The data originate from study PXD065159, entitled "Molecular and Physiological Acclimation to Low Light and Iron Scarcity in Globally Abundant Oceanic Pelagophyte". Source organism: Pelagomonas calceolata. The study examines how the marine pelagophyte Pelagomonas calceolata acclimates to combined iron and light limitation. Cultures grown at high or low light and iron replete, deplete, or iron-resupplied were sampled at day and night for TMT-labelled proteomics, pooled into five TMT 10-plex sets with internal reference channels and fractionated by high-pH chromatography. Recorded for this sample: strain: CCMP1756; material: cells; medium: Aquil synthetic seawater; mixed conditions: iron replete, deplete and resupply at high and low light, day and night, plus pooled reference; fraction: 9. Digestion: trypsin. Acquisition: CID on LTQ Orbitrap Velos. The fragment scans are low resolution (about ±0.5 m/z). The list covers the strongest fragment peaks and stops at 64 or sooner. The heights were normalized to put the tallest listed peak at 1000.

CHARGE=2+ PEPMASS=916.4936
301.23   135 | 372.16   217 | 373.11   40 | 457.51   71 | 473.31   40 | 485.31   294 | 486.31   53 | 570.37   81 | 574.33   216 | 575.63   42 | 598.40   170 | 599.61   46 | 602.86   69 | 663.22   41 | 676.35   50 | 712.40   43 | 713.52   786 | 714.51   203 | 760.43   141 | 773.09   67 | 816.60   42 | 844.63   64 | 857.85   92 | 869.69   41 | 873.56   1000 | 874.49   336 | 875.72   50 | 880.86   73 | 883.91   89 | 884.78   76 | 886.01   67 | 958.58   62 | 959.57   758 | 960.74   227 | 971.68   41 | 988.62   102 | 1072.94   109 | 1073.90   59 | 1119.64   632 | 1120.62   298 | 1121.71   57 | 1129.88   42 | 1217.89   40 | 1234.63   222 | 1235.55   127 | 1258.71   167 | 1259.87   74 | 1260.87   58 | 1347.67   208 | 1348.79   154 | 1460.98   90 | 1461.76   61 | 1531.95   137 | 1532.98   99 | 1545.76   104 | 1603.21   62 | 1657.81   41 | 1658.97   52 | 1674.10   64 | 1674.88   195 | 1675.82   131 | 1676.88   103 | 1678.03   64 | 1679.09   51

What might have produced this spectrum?
[TMT6plex]-AALLDMDLGETQGIR, probability 99%

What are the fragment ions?
473.31 [y4] | 574.33 [y5] | 760.43 [y7] | 873.56 [y8] | 988.62 [y9] | 1119.64 [y10] | 1234.63 [y11] | 1347.67 [y12] | 1460.98 [y13] | 1531.95 [y14] | 301.23 [b1] | 372.16 [b2] | 485.31 [b3] | 598.40 [b4] | 713.52 [b5] | 844.63 [b6] | 959.57 [b7] | 1258.71 [b10] | 1657.81 [b14] | 457.51 [a3] | 570.37 [a4] | 816.60 [a6] | 373.11 [b2 M+1] | 486.31 [b3 M+1] | 714.51 [b5 M+1] | 874.49 [y8 M+1] | 960.74 [b7 M+1] | 1120.62 [y10 M+1] | 1235.55 [y11 M+1] | 1259.87 [b10 M+1] | 1348.79 [y12 M+1] | 1532.98 [y14 M+1] | 1658.97 [b14 M+1]

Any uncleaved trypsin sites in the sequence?
No site was missed.

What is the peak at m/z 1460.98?
m/z 1460.98 is due to y13, that is, the last 13 residues (LLDMDLGETQGIR), charge 1+.